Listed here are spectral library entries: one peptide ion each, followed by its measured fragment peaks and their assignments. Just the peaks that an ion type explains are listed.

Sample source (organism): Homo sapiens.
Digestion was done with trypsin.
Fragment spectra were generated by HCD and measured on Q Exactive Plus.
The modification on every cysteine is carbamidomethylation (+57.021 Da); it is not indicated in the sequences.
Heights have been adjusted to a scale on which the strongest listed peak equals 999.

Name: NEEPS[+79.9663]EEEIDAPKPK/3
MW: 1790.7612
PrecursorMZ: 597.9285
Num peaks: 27
102.0553 475 imm(E)
129.1025 542 y1-H2O+
147.1129 84 y1+
216.0979 418 a2+
226.0823 201 b2-H2O+
226.1548 999 y2-H2O+
227.0661 289 b2-NH3+
235.1593 45 y4++
241.0805 64 int EE-H2O
244.0933 519 b2+
244.1655 811 y2+
259.0933 122 int EE
270.6767 53 y5++
297.1903 56 int APK
356.1071 142 b3-NH3+
373.1350 215 b3+
469.3119 456 y4+
523.1442 55 int EEPS[+79.9663]
540.3495 439 y5+
612.8084 135 y11-H3PO4++
652.1814 153 int PS[+79.9663]EEE
655.3768 680 y6+
661.3345 164 y12-H3PO4++
768.4576 174 y7+
897.4963 148 y8+
926.3245 44 b8-H3PO4+
1026.5400 46 y9+
Reliability: 99%